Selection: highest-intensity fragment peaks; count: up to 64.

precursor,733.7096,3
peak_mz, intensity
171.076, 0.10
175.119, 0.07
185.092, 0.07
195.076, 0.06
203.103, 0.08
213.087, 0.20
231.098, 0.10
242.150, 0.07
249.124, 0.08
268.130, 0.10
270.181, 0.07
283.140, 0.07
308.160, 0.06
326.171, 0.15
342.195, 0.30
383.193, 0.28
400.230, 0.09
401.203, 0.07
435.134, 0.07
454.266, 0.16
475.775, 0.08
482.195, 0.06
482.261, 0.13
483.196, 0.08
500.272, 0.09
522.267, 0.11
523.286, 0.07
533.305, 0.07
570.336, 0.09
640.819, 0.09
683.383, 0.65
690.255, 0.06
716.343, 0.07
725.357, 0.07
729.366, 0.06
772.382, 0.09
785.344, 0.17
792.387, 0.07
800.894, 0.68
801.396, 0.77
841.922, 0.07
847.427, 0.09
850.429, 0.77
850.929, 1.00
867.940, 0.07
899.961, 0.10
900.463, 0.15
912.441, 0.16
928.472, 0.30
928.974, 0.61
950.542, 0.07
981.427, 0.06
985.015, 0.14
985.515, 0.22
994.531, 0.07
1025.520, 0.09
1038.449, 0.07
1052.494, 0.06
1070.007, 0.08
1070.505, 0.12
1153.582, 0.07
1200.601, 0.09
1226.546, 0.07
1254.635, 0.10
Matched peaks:
y4	533.305
y7	912.441
y8	1025.520
y9	1153.582
y10	1254.635
y13 2+	772.382
y14 2+	800.894
y15 2+	850.429
y16 2+	899.961
y17 2+	928.472
y18 2+	985.015
b2	231.098
b4	401.203
b5	500.272
y14-NH3 2+	792.387
y15-NH3 2+	841.922
b2-H2O	213.087
b3-H2O	326.171
b4-H2O	383.193
b5-H2O	482.261
a2	203.103
LGV internal	270.181
y14 2+ 13C	801.396
y15 2+ 13C	850.929
y16 2+ 13C	900.463
y17 2+ 13C	928.974
y18 2+ 13C	985.515
Sequence: ETLGVVGSTTTQLYTDRTEK - high, 99%
Molecular formula: C93H155N25O36
Error: +0.1 ppm
Intensity explained: 63%
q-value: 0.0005
Protein match: Transforming growth factor-beta-induced protein ig-h3 (TGFBI, Q15582)
Protein's organism: Homo sapiens
Precursor neutral mass: 2198.107 Da
Specificity: one end was not made by the enzyme
Residues the ladder does not order: E1-T2, S8-T10, Y14-D16, R17-K20

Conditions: The material is from Homo sapiens. The digesting enzyme was trypsin. Instrument used: Orbitrap Fusion Lumos. Fragmentation used: HCD.